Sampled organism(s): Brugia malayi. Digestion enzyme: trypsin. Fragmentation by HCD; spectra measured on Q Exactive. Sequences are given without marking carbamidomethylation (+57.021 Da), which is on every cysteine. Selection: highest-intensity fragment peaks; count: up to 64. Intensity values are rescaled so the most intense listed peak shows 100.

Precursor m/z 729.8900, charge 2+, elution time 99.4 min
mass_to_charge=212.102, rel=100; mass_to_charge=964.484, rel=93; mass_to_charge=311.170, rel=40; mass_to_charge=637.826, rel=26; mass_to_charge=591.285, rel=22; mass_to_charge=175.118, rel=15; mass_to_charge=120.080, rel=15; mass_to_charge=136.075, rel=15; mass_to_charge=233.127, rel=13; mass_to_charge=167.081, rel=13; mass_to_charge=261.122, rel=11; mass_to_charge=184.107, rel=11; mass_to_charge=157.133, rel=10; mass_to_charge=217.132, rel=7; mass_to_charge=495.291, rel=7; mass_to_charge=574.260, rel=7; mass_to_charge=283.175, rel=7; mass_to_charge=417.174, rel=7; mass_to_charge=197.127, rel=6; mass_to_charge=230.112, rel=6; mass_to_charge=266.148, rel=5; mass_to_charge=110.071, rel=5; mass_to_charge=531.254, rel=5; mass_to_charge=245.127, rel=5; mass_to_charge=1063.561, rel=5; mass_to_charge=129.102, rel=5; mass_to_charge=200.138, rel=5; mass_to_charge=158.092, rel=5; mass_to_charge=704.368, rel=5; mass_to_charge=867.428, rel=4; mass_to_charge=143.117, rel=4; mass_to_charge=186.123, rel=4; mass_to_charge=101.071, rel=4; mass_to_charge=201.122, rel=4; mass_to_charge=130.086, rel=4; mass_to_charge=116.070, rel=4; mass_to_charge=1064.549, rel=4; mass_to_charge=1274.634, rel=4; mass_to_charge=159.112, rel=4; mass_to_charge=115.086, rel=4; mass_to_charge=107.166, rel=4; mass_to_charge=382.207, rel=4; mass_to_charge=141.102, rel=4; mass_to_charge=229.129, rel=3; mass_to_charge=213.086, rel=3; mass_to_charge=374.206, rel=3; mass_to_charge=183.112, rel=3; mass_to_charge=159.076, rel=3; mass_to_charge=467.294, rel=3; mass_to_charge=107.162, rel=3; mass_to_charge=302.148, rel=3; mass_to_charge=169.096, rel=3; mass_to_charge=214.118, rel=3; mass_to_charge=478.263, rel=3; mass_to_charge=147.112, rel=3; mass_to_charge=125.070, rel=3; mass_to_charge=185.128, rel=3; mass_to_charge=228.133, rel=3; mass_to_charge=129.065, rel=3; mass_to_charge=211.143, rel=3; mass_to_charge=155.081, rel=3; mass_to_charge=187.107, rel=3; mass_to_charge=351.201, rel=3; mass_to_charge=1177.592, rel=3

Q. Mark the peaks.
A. 175.118 y1 | 591.285 y5 | 704.368 y6 | 867.428 y7 | 964.484 y8 | 1063.561 y9 | 1177.592 y10 | 1274.634 y11 | 637.826 y11++ | 185.128 b2 | 495.291 b5 | 158.092 y1-NH3 | 574.260 y5-NH3 | 478.263 b5-NH3 | 157.133 a2 | 467.294 a5 | 184.107 int PN-CO | 186.123 int NV-CO | 197.127 int VP | 211.143 int LP | 212.102 int PN | 214.118 int NV | 217.132 int PF-CO | 233.127 int PY-CO | 245.127 int PF | 261.122 int PY | 302.148 int PFG | 311.170 int PNV | 374.206 int PYI | 417.174 int PFGD | 120.080 imm F | 136.075 imm Y

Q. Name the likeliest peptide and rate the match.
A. ALPNVPYIPFGDR
Reliability: 99%

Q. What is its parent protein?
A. protein-disulfide reductase (Bm1_31550, A0A0K0J682), residues 98 to 110.

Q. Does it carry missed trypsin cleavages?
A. No.

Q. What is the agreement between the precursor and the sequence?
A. Referenced to the computed m/z of 729.8906, the error is -0.9 ppm.